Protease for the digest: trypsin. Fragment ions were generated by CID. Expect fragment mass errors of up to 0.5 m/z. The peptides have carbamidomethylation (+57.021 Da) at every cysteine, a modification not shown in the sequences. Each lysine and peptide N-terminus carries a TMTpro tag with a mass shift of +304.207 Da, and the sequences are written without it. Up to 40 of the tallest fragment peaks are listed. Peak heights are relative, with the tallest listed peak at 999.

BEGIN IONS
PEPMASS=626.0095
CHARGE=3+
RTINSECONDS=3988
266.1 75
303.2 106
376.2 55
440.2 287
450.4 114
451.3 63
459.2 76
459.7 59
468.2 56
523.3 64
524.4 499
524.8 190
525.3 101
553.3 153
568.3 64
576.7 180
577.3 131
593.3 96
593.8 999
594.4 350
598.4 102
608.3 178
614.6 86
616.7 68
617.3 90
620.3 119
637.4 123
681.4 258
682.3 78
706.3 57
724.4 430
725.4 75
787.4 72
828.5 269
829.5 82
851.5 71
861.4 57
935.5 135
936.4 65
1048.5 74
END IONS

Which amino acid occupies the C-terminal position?
Arginine, R.

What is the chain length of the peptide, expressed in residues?
Its length is 13 residues.

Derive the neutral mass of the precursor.
The calculation (m/z − 1.00728) × 3 returns 1875.007 Da.

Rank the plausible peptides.
1) AFNSPNLFQIHQR - 99%

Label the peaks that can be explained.
303.2 -> y(2), 376.2 -> b(1), 440.2 -> y(3), 459.2 -> b(6)-H2O++, 468.2 -> b(6)++, 523.3 -> b(2), 524.8 -> b(7)++, 553.3 -> y(4), 576.7 -> y(9)++, 598.4 -> b(8)++, 637.4 -> b(3), 681.4 -> y(5), 682.3 -> y(5) isotope, 706.3 -> b(4)-H2O, 724.4 -> b(4), 725.4 -> b(4) isotope, 787.4 -> b(11)++, 828.5 -> y(6), 829.5 -> y(6) isotope, 851.5 -> b(12)++, 935.5 -> b(6), 936.4 -> b(6) isotope, 1048.5 -> b(7)

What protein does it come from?
Zinc finger protein 101 (ZNF101, Q8IZC7), residues 177 to 189.

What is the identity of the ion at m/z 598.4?
m/z 598.4 is b(8)++: the first 8 residues (AFNSPNLF), charge 2+.

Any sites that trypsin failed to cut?
No missed sites.